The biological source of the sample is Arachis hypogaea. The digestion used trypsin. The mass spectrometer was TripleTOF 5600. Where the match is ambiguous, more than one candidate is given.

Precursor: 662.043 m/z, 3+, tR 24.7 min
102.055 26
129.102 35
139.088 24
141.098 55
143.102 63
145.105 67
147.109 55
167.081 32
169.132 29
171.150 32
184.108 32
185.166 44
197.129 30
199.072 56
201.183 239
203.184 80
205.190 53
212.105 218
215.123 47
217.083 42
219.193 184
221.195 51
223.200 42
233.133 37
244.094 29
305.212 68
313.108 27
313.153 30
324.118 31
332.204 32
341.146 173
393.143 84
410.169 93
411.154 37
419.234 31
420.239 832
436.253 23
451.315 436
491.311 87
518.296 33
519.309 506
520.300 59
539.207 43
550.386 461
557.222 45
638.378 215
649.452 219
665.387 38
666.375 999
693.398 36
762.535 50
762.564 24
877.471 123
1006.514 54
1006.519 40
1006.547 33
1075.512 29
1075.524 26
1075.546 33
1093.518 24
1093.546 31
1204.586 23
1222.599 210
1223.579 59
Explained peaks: {"y1 +K(+304.21)": 451.32, "y2 +V": 550.39, "y3 +V": 649.45, "y4 +I": 762.54, "b1 +(+304.21)-D": 420.24, "b2 +V": 519.31, "b3 +F": 666.38, "b5 +PN": 877.47, "b6 +E": 1006.51, "b7 +S": 1093.55, "b8 +E": 1222.60, "b7-H2O": 1075.55, "b8-H2O": 1204.59, "a2": 491.31, "a3": 638.38, "int(PN-CO)": 184.11, "int(ES-H2O)": 199.07, "int(PN)": 212.11, "int(ES)": 217.08, "int(NE)": 244.09, "int(PNE)": 341.15, "int(PNESE)": 557.22, "immonium E": 102.06, "cleaved tag": 305.21}
Suggested sequence: (+304.21)-DVFPNESEIVVK(+304.21)
Confidence: 0.99
Mods: an iTRAQ 8-plex tag on the N-terminus and an iTRAQ 8-plex tag on K12
Molecular formula: C76[13C]14H146N20[15N]2O27
Matched intensity: 71%
Bond coverage: 10 of 11
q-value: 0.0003
Precursor neutral mass: 1983.107 Da